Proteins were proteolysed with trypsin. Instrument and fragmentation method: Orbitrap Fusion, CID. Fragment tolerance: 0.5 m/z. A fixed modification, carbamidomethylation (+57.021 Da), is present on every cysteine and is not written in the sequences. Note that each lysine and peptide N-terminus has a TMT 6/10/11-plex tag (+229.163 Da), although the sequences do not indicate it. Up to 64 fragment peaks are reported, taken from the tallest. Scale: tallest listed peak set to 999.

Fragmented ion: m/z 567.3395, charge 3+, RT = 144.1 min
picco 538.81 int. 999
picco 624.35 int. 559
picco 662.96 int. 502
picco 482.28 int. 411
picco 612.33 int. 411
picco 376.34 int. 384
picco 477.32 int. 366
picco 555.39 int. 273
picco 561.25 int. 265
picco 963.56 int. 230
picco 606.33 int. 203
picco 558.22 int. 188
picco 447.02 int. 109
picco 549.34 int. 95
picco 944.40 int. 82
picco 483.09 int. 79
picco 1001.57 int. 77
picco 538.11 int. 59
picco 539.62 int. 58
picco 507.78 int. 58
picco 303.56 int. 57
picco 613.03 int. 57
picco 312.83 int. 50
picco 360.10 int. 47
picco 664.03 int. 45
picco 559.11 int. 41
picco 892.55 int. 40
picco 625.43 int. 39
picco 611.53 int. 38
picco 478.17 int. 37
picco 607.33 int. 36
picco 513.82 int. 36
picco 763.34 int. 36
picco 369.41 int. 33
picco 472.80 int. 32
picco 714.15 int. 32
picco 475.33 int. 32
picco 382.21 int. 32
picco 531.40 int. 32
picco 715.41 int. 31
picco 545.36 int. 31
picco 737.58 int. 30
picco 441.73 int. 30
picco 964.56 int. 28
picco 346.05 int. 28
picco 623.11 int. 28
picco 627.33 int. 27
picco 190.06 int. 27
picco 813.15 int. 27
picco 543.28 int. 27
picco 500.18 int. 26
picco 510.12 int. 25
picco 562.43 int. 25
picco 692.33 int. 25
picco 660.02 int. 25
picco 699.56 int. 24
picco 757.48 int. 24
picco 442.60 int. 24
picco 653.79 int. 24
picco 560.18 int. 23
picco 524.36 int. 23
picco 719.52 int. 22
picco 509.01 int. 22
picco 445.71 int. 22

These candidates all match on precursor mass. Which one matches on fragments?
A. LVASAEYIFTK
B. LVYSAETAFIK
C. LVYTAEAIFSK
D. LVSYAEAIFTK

(D)
The counts of b and y ions that match are 9 for A, 5 for B, 2 for C and 11 for D.

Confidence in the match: confident, 99%
Interpreted peaks:
y1: 376.34
b6^2: 447.02
y2: 477.32
y2 iso1: 478.17
b7^2: 482.28
b8^2: 538.81
parent-H2O^3: 561.25
y3-H2O: 606.33
b9^2: 612.33
y3: 624.35
y3 iso1: 625.43
b10^2: 662.96
b4: 692.33
y4-H2O: 719.52
y4: 737.58
b5: 763.34
b6: 892.55
b7: 963.56
b7 iso1: 964.56